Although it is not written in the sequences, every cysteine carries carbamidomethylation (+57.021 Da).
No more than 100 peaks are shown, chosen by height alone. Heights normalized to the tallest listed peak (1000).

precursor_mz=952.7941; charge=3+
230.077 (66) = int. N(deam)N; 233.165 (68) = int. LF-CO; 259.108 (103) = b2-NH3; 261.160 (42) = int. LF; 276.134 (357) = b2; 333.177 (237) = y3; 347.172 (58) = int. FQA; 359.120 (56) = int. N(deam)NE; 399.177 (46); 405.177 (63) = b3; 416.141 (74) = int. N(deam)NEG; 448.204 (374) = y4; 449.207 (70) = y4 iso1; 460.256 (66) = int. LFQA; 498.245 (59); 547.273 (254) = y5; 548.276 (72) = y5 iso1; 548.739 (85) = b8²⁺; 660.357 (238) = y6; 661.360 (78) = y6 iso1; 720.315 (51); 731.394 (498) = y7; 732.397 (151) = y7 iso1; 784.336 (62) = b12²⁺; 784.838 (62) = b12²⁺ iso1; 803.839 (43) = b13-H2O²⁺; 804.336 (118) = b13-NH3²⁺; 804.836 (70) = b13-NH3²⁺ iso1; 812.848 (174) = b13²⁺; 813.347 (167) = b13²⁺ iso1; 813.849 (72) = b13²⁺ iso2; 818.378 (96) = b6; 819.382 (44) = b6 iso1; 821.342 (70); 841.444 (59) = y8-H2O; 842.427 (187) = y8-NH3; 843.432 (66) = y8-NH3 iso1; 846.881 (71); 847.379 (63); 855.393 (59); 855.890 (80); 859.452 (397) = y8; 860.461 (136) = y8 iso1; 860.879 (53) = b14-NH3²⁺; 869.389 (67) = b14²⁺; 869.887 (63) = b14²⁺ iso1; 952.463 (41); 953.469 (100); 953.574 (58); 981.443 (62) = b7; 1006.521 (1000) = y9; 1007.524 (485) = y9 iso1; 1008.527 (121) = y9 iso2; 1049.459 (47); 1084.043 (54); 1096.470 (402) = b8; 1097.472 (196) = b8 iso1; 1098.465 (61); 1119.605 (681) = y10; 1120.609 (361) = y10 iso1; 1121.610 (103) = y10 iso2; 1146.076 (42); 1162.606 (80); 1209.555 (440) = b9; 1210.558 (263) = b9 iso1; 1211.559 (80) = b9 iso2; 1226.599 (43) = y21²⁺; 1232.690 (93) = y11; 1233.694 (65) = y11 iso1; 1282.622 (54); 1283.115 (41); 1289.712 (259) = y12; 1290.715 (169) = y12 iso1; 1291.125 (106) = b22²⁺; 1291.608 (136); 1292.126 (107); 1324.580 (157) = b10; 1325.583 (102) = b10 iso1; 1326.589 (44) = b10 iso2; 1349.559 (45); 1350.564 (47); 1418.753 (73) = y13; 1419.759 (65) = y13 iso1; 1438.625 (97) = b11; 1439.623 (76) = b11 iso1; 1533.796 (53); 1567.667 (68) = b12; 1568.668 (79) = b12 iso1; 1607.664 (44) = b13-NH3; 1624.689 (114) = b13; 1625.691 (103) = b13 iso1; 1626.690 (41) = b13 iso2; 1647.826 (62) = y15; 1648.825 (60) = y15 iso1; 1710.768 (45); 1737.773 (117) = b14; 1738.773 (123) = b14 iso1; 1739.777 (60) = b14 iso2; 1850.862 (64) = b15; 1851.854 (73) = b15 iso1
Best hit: FQEQERYDIN(deam)NEGLLFQALVN(deam)GEK
Confidence in the match: 0.95
Mods: deamidation on N10 and deamidation on N21
Formula: C126H190N32O44
Calculated monoisotopic mass: 2855.3614 Da
Error: -0.3 ppm
Bond coverage: 19 of 23
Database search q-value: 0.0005
Species: Cupriavidus necator
Observed mass: 2855.360 Da
Order taken from the database: F1-Q2, Q4-R6, E23-K24

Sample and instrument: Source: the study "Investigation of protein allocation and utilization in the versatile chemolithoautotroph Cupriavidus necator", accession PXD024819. Sample: Cupriavidus necator H16. Experimental condition: strain: H16 (DSM 428); genome: GCA_000009285.2; material: whole cells; setting: chemostat steady state; medium: minimal medium, ammonium limitation (fructose carbon source); dilution rate: 0.25 per hour. The sample was digested using trypsin. Tandem mass spectra were obtained on Q Exactive HF by means of HCD fragmentation.